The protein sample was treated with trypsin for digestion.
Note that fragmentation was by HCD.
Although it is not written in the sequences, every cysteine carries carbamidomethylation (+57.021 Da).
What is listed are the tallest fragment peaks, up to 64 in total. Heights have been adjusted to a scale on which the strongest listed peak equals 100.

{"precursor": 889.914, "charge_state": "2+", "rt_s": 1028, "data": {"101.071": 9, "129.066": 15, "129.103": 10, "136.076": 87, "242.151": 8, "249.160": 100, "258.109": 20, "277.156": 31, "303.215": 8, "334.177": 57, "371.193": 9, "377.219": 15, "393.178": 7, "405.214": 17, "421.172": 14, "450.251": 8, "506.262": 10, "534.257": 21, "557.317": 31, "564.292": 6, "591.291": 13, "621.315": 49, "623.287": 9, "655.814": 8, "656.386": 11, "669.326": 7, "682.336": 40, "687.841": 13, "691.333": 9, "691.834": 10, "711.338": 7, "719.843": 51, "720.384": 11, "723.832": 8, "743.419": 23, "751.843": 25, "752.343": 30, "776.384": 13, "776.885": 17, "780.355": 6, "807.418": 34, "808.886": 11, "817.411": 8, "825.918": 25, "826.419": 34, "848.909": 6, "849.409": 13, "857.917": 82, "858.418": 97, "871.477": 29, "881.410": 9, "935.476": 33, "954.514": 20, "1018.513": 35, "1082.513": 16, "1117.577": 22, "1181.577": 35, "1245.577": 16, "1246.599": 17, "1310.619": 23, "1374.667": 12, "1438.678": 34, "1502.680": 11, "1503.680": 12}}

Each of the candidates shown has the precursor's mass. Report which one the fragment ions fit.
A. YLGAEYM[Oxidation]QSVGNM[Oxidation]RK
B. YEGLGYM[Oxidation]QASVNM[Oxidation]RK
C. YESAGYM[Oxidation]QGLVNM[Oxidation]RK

Choose A, YLGAEYM[Oxidation]QSVGNM[Oxidation]RK.

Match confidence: confident
Peak identities: Imm-Q (101.07) | y1-H2O (129.10) | Imm-Y (136.08) | int LGA (242.15) | a2 (249.16) | int GAE (258.11) | b2 (277.16) | y2 (303.22) | b3 (334.18) | int LGAE (371.19) | a4 (377.22) | b4 (405.21) | int GAEY (421.17) | y3 (450.25) | a5 (506.26) | b5 (534.26) | y5-CH4SO (557.32) | y4 (564.29) | y10-CH4SO^2 (591.29) | y5 (621.32) | y10^2 (623.29) | y6-CH4SO (656.39) | y13-CH4SO^2 (719.84) | y6 (720.38) | y7-CH4SO (743.42) | y13^2 (751.84) | y13^2 13C (752.34) | b7-CH4SO (780.36) | y7 (807.42) | parent-CH4SO^2 (857.92) | parent-CH4SO^2 13C (858.42) | y8-CH4SO (871.48) | parent-NH3^2 (881.41) | y8 (935.48) | y9-CH4SO (1018.51) | y9 (1082.51) | y10-CH4SO (1181.58) | y10 (1245.58) | y11-CH4SO (1310.62) | y13-CH4SO (1438.68) | y13 (1502.68) | y13 13C (1503.68)